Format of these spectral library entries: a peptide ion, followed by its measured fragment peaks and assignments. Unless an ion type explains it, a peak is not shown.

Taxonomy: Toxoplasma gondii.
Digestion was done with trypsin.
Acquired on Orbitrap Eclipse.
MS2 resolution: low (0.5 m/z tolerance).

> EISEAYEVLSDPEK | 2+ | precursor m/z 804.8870
215.1   1000 [a2]
373.2   751 [y3]
1366.8   738 [y12]
1079.7   675 [y9]
688.5   652 [y6]
575.3   557 [y5]
916.6   551 [y8]
787.5   542 [y7]
1150.7   478 [y10]
1080.7   446 [y9 isotope]
1367.8   410 [y12 isotope]
243.2   373 [b2]
512.3   358 [b5-H2O]
796.2   336 [precursor-H2O++]
147.1   325 [y1]
822.6   325 [b7]
441.3   310 [b4-H2O]
312.2   290 [b3-H2O]
488.3   280 [y4]
1151.7   239 [y10 isotope]
917.6   205 [y8 isotope]
374.2   203 [y3 isotope]
530.3   193 [b5]
330.2   179 [b3]
576.5   167 [y5 isotope]
770.5   165 [y7-NH3]
225.2   161 [b2-H2O]
355.2   153 [y3-H2O]
557.3   151 [y5-H2O]
Confidence in the match: very high